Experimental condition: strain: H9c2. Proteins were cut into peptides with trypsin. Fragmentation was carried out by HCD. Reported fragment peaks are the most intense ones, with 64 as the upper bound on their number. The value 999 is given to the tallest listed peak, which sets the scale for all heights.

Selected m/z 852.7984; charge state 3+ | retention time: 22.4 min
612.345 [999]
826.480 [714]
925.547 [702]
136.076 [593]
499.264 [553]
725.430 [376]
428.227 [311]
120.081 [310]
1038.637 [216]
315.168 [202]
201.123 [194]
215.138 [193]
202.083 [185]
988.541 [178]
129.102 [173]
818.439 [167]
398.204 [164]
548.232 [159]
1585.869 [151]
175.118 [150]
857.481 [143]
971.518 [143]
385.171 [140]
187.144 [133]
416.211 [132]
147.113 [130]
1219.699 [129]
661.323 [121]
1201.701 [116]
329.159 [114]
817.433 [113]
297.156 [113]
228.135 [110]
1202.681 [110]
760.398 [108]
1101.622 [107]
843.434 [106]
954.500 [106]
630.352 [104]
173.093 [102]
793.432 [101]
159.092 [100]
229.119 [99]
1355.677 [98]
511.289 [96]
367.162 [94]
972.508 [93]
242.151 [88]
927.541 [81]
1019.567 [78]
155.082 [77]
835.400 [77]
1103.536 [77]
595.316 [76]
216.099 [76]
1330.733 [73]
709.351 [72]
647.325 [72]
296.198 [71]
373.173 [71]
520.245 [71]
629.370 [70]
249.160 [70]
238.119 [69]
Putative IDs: {"NSITLTNLNPGTEYIVTIIAVN(-nh3)GR": "70%"}
Measured neutral mass: 2555.373 Da
Peak identities: 136.076 is imm(Y) | 155.082 is int PG | 175.118 is y1+ | 187.144 is int IT-CO | 201.123 is int SI | 202.083 is b2+ | 215.138 is int IT | 216.099 is int TN | 228.135 is int NL | 297.156 is b3-H2O+ | 315.168 is b3+ | 329.159 is y3+ | 385.171 is int PGTE | 398.204 is b4-H2O+ | 416.211 is b4+ | 428.227 is y4+ | 499.264 is y5+ | 511.289 is b5-H2O+ | 595.316 is y6-NH3+ | 612.345 is y6+ | 630.352 is b6+ | 661.323 is int PGTEYI | 725.430 is y7+ | 793.432 is y15++ | 826.480 is y8+ | 857.481 is b8+ | 925.547 is y9+ | 954.500 is b9-NH3+ | 971.518 is b9+ | 1038.637 is y10+ | 1201.701 is y11+ | 1330.733 is y12+ | 1355.677 is b13+ | 1585.869 is y15+